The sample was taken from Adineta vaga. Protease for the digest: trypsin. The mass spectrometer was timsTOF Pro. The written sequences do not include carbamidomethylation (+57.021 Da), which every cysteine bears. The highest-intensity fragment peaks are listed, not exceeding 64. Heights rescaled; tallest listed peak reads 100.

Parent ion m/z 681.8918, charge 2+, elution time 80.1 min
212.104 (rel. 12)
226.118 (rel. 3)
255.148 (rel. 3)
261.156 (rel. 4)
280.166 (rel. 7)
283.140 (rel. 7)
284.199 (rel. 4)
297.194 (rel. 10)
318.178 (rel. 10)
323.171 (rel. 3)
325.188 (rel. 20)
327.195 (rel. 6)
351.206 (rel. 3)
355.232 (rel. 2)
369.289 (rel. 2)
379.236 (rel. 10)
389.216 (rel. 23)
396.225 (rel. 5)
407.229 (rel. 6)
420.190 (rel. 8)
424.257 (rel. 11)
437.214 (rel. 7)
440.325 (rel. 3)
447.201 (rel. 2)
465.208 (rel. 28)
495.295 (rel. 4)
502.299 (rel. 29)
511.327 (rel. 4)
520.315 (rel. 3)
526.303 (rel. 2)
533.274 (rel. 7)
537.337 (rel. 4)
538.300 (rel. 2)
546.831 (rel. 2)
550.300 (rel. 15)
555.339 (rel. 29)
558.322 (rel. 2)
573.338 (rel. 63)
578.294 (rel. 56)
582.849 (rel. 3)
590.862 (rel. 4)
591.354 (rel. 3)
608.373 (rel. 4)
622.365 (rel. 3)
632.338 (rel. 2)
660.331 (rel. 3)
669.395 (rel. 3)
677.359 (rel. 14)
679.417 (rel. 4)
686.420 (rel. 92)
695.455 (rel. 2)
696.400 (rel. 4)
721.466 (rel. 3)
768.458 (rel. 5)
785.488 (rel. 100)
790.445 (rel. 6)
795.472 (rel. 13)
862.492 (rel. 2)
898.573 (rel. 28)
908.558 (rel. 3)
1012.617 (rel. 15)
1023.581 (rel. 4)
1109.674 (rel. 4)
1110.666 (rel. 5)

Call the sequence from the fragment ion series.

Precursor record: m/z 681.8918 | charge 2+ | neutral mass 1361.769 Da.

y series, C-terminal residue first, counted from water plus a proton (19.018):
y2 261.156: +242.138 = a gap (could be E + L/I, or K + N, in either order)
y3 318.178: +57.022 = G
y4 389.216: +71.038 = A
y5 502.299: +113.083 = L/I
y6 573.338: +71.039 = A
y7 686.420: +113.082 = L/I
y8 785.488: +99.068 = V
y9 898.573: +113.085 = L/I
y10 1012.617: +114.044 = N
y11 1109.674: +97.057 = P
Beyond the last y ion, up to the whole peptide (MH+): 253.10 = a gap, left open

For the b series, read from the N-terminus and start from a proton (1.007):
b 465.208: +464.201 = a gap, left open
b 578.294: +113.086 = L/I
b 677.359: +99.065 = V
b 790.445: +113.086 = L/I

That gives <gap 253.10>PNLVLALAG<gap 242.138>; these steps do not settle the rest. Leu and Ile weigh the same, so both are written L.

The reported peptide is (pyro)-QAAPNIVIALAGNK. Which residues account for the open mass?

253.10 = (pyro)-QAA (calculated 253.106)
242.138 = NK (calculated 242.138)
The peptide's calculated mass is 1361.767 Da.

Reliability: 99%
Fragment ions: y(2) 261.156; y(3) 318.178; y(4) 389.216; y(5) 502.299; y(6) 573.338; y(7) 686.420; y(8) 785.488; y(9) 898.573; y(10) 1012.617; y(11) 1109.674; y(11)²⁺ 555.339; y(12)²⁺ 590.862; b(5) 465.208; b(6) 578.294; b(7) 677.359; b(8) 790.445; y(7)-NH3 669.395; y(8)-NH3 768.458; y(11)-NH3²⁺ 546.831; b(5)-H2O 447.201; b(7)-NH3 660.331; a(3) 226.118; a(5) 437.214; a(6) 550.300; internal PN 212.104; internal APN 283.140; internal VIA 284.199; internal PNI 325.188; internal APNI 396.225; internal PNIV 424.257; internal PNIVI 537.337; internal PNIVIA 608.373